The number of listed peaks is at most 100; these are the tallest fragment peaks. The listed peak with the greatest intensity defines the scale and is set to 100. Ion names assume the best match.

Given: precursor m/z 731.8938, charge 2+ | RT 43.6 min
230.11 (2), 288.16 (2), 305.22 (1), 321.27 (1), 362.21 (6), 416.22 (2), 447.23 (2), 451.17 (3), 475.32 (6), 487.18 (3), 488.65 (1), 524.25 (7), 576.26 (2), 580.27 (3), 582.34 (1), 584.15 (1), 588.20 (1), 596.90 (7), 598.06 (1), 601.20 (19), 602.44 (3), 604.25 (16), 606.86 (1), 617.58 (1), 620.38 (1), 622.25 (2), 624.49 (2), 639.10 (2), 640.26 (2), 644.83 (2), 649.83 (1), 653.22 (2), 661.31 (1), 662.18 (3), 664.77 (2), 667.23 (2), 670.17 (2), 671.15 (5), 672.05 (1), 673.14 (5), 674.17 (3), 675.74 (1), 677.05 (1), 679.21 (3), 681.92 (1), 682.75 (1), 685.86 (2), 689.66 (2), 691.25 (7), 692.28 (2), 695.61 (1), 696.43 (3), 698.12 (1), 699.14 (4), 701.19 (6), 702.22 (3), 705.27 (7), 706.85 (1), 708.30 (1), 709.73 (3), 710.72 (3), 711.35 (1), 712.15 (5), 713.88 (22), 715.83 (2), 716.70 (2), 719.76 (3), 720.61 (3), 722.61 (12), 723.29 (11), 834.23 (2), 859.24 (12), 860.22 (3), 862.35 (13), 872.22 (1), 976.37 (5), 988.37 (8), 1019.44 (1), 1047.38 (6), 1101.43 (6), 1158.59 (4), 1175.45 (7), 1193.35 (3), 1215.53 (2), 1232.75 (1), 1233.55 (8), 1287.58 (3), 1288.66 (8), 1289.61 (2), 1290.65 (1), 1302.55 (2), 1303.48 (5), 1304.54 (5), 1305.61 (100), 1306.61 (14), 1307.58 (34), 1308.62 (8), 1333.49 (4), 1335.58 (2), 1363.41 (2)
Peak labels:
y4 487.18
y5 +N 601.20
y7 +EE 859.24
y8 +E 988.37
y9 +L 1101.43
b1 +(+304.21)-G 362.21
b2 +L 475.32
b3 +E 604.25
b5 +EE 862.35
b6 +N 976.37
b7 +A 1047.38
b8 +Q 1175.45
b9 +L 1288.66
a3 576.26
a4 705.27
prec-18^2 722.61
y7 13C 860.22
b9 13C 1289.61
Proposed peptide: (+304.21)-GLEEENAQLR
Match confidence: 0.99
Runners-up: -
Bond coverage: 8 of 9
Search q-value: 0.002
Species: Homo sapiens
Residues whose order the peaks leave open: none

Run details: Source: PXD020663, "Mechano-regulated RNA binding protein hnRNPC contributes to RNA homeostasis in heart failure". The specimen is from Homo sapiens. The enzyme used for digestion was trypsin. Instrument: Orbitrap Fusion Lumos; fragmentation: CID. Fragments were measured at unit resolution, so match them within 0.5 m/z.